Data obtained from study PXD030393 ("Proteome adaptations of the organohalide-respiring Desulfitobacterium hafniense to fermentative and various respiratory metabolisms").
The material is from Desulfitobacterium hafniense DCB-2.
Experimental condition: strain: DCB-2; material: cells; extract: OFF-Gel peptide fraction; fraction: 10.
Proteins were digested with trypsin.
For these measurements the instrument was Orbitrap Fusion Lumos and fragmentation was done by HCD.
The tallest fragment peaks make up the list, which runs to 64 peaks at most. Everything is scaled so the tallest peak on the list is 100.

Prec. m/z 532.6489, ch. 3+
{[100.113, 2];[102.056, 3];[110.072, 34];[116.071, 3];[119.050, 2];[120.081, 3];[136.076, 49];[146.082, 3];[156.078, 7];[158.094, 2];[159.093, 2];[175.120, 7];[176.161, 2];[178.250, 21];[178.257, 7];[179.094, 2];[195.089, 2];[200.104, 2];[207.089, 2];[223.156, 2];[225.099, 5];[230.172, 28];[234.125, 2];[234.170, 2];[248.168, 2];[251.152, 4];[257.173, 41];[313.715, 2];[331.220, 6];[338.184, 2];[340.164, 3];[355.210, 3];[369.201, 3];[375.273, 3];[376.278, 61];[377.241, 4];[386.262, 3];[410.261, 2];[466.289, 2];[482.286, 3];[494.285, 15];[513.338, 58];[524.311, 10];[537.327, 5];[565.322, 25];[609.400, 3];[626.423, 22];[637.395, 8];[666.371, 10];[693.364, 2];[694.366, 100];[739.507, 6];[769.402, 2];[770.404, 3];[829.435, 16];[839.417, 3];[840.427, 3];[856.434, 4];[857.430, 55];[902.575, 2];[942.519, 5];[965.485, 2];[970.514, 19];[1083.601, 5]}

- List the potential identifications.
  [+229.1629]-TYAEYLLHK[+229.1629]
How sure: confident

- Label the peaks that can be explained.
  102.06 = immonium E, 110.07 = immonium H, 136.08 = immonium Y, 223.16 = int. LH-CO, 230.17 = cleaved tag, 251.15 = int. LH, 257.17 = y2++, 313.72 = y3++, 331.22 = b1, 376.28 = y1, 466.29 = a2, 494.29 = b2, 513.34 = y2, 537.33 = a3, 565.32 = b3, 609.40 = y3-NH3, 626.42 = y3, 666.37 = a4, 694.37 = b4, 739.51 = y4, 829.44 = a5, 839.42 = b5-H2O, 840.43 = b5-H2O isotope, 857.43 = b5, 902.58 = y5, 942.52 = a6, 970.51 = b6, 1083.60 = b7

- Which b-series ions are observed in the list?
  b1, b2, b3, b4, b5, b6 and b7.

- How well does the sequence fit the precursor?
  Calculated m/z: 532.6448; error: +7.8 ppm.

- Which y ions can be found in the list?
  y1, y2, y3, y4 and y5.

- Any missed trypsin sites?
  Missed cleavages: none.